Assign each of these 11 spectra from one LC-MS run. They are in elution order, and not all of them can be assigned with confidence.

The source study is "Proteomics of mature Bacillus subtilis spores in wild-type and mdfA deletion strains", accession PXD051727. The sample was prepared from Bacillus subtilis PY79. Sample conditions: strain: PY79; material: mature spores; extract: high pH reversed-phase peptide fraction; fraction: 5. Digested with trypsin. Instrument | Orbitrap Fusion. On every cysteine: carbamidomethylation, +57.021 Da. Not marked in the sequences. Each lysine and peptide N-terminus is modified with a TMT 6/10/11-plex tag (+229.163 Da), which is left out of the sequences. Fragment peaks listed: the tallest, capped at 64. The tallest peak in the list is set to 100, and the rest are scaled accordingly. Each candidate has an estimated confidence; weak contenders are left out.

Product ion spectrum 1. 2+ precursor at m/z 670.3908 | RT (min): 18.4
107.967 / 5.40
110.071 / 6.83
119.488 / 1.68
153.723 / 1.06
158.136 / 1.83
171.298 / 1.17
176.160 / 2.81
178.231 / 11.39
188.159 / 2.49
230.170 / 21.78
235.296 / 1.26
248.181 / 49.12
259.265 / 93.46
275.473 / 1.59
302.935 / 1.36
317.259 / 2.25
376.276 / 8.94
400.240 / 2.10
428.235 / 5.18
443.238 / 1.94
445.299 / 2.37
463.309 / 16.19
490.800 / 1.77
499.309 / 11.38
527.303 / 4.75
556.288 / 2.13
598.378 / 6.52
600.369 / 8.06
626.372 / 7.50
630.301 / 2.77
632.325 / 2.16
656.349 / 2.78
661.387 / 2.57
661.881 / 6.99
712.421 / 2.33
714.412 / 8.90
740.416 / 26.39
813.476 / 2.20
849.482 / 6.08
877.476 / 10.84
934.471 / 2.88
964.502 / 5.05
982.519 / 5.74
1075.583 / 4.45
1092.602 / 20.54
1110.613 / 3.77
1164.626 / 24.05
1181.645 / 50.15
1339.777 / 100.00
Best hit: Q[Ammonia-loss]SVVNHSK
Match confidence: leaning, 75%
Competing matches: none close
Measured neutral mass: 1338.767 Da
Annotation:
ion	m/z
Imm-H	110.071
intact tag	230.170
y1	376.276
a2	400.240
b2	428.235
y2-H2O	445.299
y2	463.309
a3	499.309
b3	527.303
a4	598.378
y3	600.369
b4	626.372
p-H2O^2	661.387
p-NH3^2	661.881
a5	712.421
y4	714.412
b5	740.416
y5	813.476
a6	849.482
b6	877.476
b7	964.502
p	1339.777

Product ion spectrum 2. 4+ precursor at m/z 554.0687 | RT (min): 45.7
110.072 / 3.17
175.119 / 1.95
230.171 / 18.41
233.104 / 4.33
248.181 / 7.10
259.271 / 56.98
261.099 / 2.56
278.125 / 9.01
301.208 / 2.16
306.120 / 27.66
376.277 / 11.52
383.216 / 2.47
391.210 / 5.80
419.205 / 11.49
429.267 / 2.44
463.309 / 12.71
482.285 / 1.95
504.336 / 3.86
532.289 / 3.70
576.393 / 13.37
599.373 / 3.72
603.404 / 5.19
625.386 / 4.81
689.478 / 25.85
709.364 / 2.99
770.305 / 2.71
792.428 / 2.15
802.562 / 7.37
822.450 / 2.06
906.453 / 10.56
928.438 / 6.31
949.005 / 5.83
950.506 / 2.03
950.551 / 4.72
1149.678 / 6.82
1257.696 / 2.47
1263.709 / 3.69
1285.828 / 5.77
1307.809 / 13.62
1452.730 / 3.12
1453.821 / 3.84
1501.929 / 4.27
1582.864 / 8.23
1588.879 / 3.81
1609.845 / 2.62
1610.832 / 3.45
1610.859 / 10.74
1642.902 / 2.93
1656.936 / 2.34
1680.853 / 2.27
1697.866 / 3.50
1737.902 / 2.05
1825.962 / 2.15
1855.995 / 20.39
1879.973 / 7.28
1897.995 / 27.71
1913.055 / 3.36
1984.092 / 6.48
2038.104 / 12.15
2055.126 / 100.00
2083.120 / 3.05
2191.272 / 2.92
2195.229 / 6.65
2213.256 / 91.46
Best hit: AQQSFDKPVEVQK, carrying a sodium ion in place of a proton (+21.982 Da) at an undetermined site
Match confidence: tentative, 40%
Competing matches: none close
Measured neutral mass: 2212.246 Da
Annotation:
ion	m/z
intact tag	230.171
b1	301.208
y1	376.277
b2	429.267
y2	504.336
y3	603.404
b6	906.453
y6	950.551
b7	1263.709
y7	1307.809
a10	1582.864
b10	1610.859
y10	1656.936
y12	1913.055
p	2213.256

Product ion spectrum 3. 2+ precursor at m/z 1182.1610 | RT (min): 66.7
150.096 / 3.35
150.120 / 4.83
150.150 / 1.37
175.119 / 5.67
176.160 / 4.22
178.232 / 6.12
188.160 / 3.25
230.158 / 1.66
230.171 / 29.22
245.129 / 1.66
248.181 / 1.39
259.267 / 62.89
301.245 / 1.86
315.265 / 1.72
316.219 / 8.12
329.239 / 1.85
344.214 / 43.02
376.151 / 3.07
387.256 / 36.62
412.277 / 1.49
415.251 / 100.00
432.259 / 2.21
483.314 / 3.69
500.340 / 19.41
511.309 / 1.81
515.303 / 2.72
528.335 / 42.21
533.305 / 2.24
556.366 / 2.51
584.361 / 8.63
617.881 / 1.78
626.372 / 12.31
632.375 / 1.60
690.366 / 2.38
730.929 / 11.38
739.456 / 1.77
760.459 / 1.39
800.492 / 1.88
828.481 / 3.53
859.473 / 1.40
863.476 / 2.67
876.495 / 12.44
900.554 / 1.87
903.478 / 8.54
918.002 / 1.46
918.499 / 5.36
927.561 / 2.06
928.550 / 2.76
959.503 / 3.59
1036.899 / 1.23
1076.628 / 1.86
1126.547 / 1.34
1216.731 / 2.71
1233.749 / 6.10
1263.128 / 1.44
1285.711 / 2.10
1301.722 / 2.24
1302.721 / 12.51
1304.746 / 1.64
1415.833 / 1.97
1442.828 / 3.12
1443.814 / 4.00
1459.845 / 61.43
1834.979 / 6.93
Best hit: NAIPYDPEKPFVTSGIR at M+1
Match confidence: confident, 99%
Competing matches: none close
Backbone bonds with an ion: 10 of 16; Protein: Serine hydroxymethyltransferase (glyA, P39148); Measured neutral mass: 2362.307 Da (M+1 peak)
Annotation:
ion	m/z
y1	175.119
intact tag	230.171
internal PF	245.129
a1	316.219
b1	344.214
internal PYD	376.151
a2	387.256
b2	415.251
y4	432.259
a3	500.340
b3-NH3	511.309
b3	528.335
y5	533.305
internal PEK	584.361
y6	632.375
internal PEKPF	828.481
y8-NH3	859.473
y8	876.495
b6	903.478
y14^2	918.002
y14^2 iso1	918.499
internal PYDPEK	959.503
y9-NH3	1216.731
y9	1233.749
y11-NH3	1442.828
y11	1459.845
y14	1834.979

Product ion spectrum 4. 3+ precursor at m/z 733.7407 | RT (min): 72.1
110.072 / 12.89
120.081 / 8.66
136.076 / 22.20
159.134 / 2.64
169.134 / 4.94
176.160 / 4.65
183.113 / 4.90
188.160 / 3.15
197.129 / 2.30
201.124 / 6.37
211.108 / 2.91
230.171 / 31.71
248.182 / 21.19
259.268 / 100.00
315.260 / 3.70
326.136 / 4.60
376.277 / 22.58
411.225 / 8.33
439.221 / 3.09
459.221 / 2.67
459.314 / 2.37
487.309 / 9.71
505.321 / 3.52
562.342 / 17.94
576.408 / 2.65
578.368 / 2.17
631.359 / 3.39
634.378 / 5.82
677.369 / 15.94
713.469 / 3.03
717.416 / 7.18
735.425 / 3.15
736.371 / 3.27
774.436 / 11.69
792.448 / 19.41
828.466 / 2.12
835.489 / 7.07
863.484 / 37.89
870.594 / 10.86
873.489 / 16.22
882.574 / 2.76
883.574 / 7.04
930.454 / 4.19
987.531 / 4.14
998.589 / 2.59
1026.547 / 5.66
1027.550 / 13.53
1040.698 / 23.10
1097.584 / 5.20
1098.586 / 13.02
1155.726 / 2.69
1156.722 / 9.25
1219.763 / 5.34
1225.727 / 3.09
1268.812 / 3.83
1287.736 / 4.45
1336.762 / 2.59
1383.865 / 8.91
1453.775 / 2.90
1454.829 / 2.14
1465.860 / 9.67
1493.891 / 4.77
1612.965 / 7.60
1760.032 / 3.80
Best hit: TGVFTGAYAINPVN[Deamidated]GEK at M+2
Match confidence: fairly confident, 90%
Competing matches: none close
Backbone bonds with an ion: 13 of 16; Protein: Leucine--tRNA ligase (leuS, P36430); Measured neutral mass: 2198.200 Da (M+2 peak)
Annotation:
ion	m/z
Imm-F	120.081
Imm-Y	136.076
intact tag	230.171
y1	376.277
a3	459.314
b3	487.309
y2	505.321
y3	562.342
b4	634.378
y4	677.369
b5-H2O	717.416
b5	735.425
b6-H2O	774.436
b6	792.448
a7	835.489
b7	863.484
y6	873.489
y7	987.531
b8	1026.547
b8 iso1	1027.550
b9	1097.584
b9 iso1	1098.586

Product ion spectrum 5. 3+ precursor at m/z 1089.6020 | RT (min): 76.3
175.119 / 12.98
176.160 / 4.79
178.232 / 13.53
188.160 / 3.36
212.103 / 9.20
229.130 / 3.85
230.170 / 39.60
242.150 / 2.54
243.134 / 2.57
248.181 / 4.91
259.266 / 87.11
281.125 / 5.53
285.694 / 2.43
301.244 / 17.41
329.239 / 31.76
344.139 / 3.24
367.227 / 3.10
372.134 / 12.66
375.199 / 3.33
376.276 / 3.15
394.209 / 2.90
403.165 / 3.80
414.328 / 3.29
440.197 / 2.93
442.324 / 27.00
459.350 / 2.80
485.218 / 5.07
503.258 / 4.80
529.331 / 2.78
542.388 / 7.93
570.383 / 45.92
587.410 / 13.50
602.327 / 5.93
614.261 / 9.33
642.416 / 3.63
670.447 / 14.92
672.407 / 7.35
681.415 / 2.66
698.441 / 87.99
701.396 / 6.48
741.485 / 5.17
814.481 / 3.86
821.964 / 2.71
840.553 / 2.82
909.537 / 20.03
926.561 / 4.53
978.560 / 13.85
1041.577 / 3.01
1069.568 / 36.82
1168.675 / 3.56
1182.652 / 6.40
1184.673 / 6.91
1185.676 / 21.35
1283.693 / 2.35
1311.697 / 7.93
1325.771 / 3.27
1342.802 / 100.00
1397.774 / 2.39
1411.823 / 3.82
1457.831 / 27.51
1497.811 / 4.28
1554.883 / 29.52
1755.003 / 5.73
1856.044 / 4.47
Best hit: VLQQPNCLEVTISPN[Deamidated]GNKIVVQAER at M+1
Match confidence: fairly confident, 90%
Competing matches: none close
Backbone bonds with an ion: 19 of 24; Protein: Spore coat protein E (cotE, P14016); Measured neutral mass: 3265.784 Da (M+1 peak)
Annotation:
ion	m/z
y1	175.119
internal PN	212.103
intact tag	230.170
internal LQ	242.150
internal LE	243.134
a1	301.244
b1	329.239
internal PNC	372.134
y3	375.199
internal CLE	403.165
a2	414.328
b2	442.324
internal PNCL	485.218
y4	503.258
internal GNK	529.331
a3	542.388
b3	570.383
y5	602.327
internal PNCLE	614.261
internal GNKI	642.416
a4	670.447
b4-NH3	681.415
b4	698.441
y6	701.396
y7	814.481
b6	909.537
a7	1041.577
b7	1069.568
b8	1182.652
a9	1283.693
b9	1311.697
y10-NH3	1325.771
y10	1342.802
y11	1457.831
y12	1554.883
y14	1755.003
y15	1856.044

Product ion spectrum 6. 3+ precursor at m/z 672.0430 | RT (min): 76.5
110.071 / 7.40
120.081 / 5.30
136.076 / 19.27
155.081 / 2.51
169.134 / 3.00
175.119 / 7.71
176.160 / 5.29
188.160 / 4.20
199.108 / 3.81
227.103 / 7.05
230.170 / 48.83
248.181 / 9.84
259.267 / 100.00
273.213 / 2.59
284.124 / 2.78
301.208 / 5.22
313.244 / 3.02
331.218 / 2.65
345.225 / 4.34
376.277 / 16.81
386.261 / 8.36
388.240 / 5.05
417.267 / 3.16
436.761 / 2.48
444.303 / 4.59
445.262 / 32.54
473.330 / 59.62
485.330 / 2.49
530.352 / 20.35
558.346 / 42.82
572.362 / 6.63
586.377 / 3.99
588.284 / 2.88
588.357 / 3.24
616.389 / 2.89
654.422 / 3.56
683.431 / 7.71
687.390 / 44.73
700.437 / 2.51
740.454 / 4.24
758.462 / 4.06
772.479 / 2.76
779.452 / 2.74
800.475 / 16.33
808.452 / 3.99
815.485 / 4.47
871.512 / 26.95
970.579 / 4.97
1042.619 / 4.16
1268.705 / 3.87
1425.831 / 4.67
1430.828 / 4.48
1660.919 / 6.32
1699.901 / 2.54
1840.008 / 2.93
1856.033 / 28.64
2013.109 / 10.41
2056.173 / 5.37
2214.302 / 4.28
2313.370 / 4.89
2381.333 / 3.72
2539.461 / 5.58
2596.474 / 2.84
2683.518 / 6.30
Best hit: TLQDIAVAYGYDPK at M+2
Match confidence: confident, 99%
Competing matches: none close
Backbone bonds with an ion: 10 of 13; Protein: Uncharacterized protein YdbA (ydbA, P96596); Measured neutral mass: 2013.107 Da (M+2 peak)
Annotation:
ion	m/z
Imm-Y	136.076
intact tag	230.170
b1	331.218
y1	376.277
b2	444.303
y2	473.330
b3	572.362
y3	588.357
b4	687.390
a5	772.479
b5	800.475
b6	871.512
b7	970.579

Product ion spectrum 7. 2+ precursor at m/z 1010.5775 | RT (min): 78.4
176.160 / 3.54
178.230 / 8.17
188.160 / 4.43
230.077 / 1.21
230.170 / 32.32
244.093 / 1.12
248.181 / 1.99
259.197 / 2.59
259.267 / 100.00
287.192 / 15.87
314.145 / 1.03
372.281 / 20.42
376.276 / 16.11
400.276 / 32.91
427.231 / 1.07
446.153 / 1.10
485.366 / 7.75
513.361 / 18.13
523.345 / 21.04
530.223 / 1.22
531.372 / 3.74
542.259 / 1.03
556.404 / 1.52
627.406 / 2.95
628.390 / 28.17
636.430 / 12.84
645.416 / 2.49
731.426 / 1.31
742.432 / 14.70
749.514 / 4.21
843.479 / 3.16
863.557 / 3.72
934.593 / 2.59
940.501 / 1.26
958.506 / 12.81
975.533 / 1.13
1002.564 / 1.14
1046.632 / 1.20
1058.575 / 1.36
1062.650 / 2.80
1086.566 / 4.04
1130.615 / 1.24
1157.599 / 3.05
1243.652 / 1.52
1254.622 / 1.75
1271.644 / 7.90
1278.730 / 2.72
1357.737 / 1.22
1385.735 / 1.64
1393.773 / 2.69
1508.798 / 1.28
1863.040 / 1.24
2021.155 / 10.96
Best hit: GLINN[Deamidated]TDQANIIFK
Match confidence: leaning, 75%
Competing matches: GLIN[Deamidated]NTDQANIIFK [doubtful, 25%]
Protein: Alkaline phosphatase 4 (phoA, P19406); Measured neutral mass: 2019.140 Da
Annotation, assuming the first:
ion	m/z
internal NN[Deamidated]	230.077
intact tag	230.170
internal DQ	244.093
a1	259.197
b1	287.192
internal QAN	314.145
a2	372.281
y1	376.276
b2	400.276
internal QANI	427.231
internal NN[Deamidated]TD	446.153
a3	485.366
b3	513.361
y2	523.345
b4	627.406
y3	636.430
b5	742.432
y4	749.514
b6	843.479
y5	863.557
y6	934.593
b7-H2O	940.501
b7	958.506
a8	1058.575
y7	1062.650
b8	1086.566
b9	1157.599
a10	1243.652
b10-NH3	1254.622
b10	1271.644
y9	1278.730

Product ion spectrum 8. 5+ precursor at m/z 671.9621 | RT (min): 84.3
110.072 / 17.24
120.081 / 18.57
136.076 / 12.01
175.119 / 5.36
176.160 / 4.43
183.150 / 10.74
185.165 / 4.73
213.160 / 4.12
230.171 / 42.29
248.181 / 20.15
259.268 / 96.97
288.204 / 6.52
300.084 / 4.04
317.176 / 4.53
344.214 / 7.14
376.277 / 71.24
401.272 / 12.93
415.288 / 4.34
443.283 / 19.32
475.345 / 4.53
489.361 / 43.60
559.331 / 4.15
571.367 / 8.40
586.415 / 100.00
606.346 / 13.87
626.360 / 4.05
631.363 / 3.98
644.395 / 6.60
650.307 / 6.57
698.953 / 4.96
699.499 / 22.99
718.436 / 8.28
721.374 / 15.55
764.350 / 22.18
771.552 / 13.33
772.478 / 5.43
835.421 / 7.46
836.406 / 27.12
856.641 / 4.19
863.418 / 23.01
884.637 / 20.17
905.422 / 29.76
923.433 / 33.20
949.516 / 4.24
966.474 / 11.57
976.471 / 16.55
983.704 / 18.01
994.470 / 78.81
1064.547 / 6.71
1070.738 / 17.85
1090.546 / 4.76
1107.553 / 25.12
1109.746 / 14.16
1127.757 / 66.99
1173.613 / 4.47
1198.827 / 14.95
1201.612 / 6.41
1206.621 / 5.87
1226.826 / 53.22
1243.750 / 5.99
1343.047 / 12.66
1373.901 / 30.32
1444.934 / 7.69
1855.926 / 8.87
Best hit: NVYDDSAIVVPAGTWHNVIN[Deamidated]TGNTPLK at M+1
Match confidence: tentative, 45%
Competing matches: NVYDDSAIVVPAGTWHNVINTGN[Deamidated]TPLK at M+1 [tentative, 40%]
Protein: Uncharacterized protein YrkC (yrkC, P54430); Measured neutral mass: 3354.774 Da (M+1 peak)
Annotation, assuming the first:
ion	m/z
Imm-H	110.072
Imm-Y	136.076
internal IV-CO	185.165
internal IV	213.160
intact tag	230.171
b1	344.214
y1	376.277
a2	415.288
b2	443.283
y2	489.361
y3	586.415
b3	606.346
internal PAGTWH	650.307
b4	721.374
b5	836.406
b6-H2O	905.422
b6	923.433
a7	966.474
b7	994.470
b8	1107.553
b9	1206.621

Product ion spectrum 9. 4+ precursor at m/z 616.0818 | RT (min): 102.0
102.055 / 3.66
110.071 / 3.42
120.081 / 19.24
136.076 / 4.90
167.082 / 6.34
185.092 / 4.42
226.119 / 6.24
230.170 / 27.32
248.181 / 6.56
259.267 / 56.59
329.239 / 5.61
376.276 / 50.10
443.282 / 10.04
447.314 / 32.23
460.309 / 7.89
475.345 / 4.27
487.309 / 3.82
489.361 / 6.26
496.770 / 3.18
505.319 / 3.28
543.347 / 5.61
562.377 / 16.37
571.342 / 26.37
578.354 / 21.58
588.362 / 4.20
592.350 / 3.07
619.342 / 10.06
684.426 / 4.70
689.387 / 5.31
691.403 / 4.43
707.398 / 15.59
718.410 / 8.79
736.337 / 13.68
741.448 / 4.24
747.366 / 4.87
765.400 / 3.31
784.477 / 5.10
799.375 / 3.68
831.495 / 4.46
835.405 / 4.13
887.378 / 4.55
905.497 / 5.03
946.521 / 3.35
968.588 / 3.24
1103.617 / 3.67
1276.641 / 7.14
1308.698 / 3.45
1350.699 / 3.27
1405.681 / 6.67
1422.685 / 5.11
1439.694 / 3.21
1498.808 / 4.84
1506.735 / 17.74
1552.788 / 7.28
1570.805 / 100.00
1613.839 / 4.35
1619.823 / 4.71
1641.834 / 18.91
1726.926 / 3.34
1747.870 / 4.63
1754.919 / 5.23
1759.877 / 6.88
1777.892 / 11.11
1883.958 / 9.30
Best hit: VNQIGTLTETFDAIEMAK with a sodium ion in place of a proton (+21.982 Da); the site is not settled
Match confidence: fairly confident, 90%
Competing matches: none close
Protein: Enolase (eno, P37869); Measured neutral mass: 2460.298 Da
Annotation:
ion	m/z
Imm-E	102.055
Imm-F	120.081
intact tag	230.170
b1	329.239
y1	376.276
b2	443.282
y2	447.314
a3	543.347
b3	571.342
y3	578.354
b4	684.426
y4-H2O	689.387
y4	707.398
b5	741.448
y9	1276.641
y10	1405.681
y11	1506.735
b12-H2O	1552.788
b12	1570.805
a13	1613.839
y12	1619.823
b13	1641.834
a14	1726.926
b14	1754.919
y14-H2O	1759.877
y14	1777.892
b15	1883.958

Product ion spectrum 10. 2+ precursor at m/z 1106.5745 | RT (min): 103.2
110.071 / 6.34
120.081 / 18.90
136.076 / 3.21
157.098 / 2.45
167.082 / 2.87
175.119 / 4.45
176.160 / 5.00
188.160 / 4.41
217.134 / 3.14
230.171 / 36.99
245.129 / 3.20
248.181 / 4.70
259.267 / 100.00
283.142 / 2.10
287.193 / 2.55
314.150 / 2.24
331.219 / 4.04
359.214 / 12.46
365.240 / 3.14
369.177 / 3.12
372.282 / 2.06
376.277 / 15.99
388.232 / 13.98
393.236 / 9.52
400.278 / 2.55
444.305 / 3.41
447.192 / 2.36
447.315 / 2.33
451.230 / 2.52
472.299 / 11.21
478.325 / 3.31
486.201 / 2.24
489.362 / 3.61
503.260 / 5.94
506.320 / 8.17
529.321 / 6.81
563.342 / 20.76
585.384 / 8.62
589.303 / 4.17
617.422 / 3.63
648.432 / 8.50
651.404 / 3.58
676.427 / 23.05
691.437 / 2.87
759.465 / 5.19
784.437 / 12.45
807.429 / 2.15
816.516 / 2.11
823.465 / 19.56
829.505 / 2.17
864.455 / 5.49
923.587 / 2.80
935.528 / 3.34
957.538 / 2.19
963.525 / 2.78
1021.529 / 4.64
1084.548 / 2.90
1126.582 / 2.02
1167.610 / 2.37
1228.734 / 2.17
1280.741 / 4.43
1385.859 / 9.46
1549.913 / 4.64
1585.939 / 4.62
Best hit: GLEFMGVYWDPALN[Deamidated]NVR at M+1
Match confidence: leaning, 75%
Competing matches: none close
Measured neutral mass: 2211.134 Da (M+1 peak)
Annotation:
ion	m/z
Imm-F	120.081
Imm-Y	136.076
y1	175.119
intact tag	230.171
b1	287.193
a2	372.282
y3	388.232
b2	400.278
y4	503.260
b3	529.321
y7	784.437
b5	807.429
b6	864.455
a7	935.528
b7	963.525
b8	1126.582

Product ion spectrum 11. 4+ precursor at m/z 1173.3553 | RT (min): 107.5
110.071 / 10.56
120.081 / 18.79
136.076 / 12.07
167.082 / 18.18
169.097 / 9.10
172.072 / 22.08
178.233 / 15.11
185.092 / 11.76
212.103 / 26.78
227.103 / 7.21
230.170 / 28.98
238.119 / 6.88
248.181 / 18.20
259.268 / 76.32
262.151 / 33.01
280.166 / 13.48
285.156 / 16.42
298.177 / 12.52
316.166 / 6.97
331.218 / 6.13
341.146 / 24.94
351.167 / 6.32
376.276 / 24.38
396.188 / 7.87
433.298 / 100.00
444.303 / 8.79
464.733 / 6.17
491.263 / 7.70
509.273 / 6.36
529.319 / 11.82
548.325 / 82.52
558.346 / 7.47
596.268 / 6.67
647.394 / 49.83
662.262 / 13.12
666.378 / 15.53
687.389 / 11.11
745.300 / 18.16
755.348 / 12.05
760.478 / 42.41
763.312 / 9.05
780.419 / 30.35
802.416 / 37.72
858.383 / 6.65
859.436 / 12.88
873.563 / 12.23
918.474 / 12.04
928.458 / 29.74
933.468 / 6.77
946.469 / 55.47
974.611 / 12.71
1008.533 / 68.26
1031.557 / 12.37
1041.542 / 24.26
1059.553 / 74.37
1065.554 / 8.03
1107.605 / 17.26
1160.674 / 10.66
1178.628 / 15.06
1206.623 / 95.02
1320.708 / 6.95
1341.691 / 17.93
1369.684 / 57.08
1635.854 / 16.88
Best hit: TINEDGSLFYPSAPENPSPSLPNPSIVPAFCGETILVN[Deamidated]GK at M+2
Match confidence: fairly confident, 90%
Competing matches: none close
Backbone bonds with an ion: 20 of 39; Protein: Laccase (cotA, P07788); Measured neutral mass: 4689.392 Da (M+2 peak)
Annotation:
ion	m/z
Imm-F	120.081
Imm-Y	136.076
internal PS-H2O	167.082
internal AP	169.097
internal PS	185.092
internal NP	212.103
internal PE	227.103
intact tag	230.170
internal PSL-H2O	280.166
internal PSL	298.177
internal PAF	316.166
b1	331.218
internal PEN	341.146
y1	376.276
internal NPSP	396.188
y2	433.298
b2	444.303
internal PSLPN	509.273
y3	548.325
b3	558.346
internal PSAPEN	596.268
y4	647.394
internal PAFCGE	662.262
b4	687.389
y5	760.478
b5	802.416
b6	859.436
y6	873.563
a7	918.474
b7-H2O	928.458
b7	946.469
y7	974.611
a8	1031.557
b8-H2O	1041.542
b8	1059.553
y9	1160.674
a9	1178.628
b9	1206.623
y10	1320.708
a10	1341.691
b10	1369.684
y13	1635.854